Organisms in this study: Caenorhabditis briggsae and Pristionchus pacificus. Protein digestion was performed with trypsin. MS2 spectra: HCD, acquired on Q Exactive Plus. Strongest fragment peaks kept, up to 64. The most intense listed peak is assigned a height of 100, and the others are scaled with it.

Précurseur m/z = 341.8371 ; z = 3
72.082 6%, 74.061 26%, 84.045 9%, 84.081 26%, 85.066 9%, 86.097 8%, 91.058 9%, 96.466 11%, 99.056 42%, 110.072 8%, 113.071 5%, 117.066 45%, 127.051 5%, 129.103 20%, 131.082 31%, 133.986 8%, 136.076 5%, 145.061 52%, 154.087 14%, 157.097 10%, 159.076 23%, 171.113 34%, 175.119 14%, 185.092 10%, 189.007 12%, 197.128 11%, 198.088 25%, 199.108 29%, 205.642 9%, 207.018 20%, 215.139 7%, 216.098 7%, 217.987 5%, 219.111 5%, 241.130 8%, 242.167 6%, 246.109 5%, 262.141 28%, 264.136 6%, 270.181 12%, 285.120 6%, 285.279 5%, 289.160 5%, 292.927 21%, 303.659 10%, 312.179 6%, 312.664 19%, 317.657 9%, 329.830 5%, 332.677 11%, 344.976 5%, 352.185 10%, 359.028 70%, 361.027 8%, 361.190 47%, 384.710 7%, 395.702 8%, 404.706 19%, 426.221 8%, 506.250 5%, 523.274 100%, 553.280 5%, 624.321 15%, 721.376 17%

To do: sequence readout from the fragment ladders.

In neutral form, the 3+ precursor at m/z 341.8371 has a mass of 1022.489 Da.

We read the y series from the C-terminus, starting from water plus a proton (19.018):
y1 175.119: +156.101 = R
y2 312.179: +137.060 = H
y3 426.221: +114.042 = N
y4 523.274: +97.053 = P
y5 624.321: +101.047 = T
y6 721.376: +97.055 = P
Step from the final y ion to the whole peptide (MH+): 302.12 = a gap that this step does not resolve

b-ion series, N-terminus onward, starting at 1.007 (a proton):
b2 145.061: +144.054 = a gap that could be G + S
b3 216.098: +71.037 = A

b 216.098 plus y 721.376 differs from the neutral mass plus two protons by 87.03 = S

From these steps alone: {144.054}ASPTPNHR.

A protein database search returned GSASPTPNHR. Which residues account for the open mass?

GS weighs 144.053, for the gap of 144.054.
The peptide's calculated mass is 1022.489 Da.

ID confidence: confident, 99%
Fragment annotation: 74.061 immonium T | 110.072 immonium H | 117.066 a2 | 127.051 b2-H2O | 131.082 SA-CO internal | 145.061 b2 | 157.097 SP-CO internal | 159.076 SA internal | 171.113 PT-CO internal | 175.119 y1 | 185.092 SP internal | 198.088 b3-H2O | 199.108 PT internal | 216.098 b3 | 246.109 SAS internal | 262.141 y4²⁺ | 285.120 b4-H2O | 303.659 y5-H2O²⁺ | 312.179 y2 | 312.664 y5²⁺ | 352.185 y6-H2O²⁺ | 361.190 y6²⁺ | 395.702 y7-H2O²⁺ | 404.706 y7²⁺ | 426.221 y3 | 506.250 y4-NH3 | 523.274 y4 | 624.321 y5 | 721.376 y6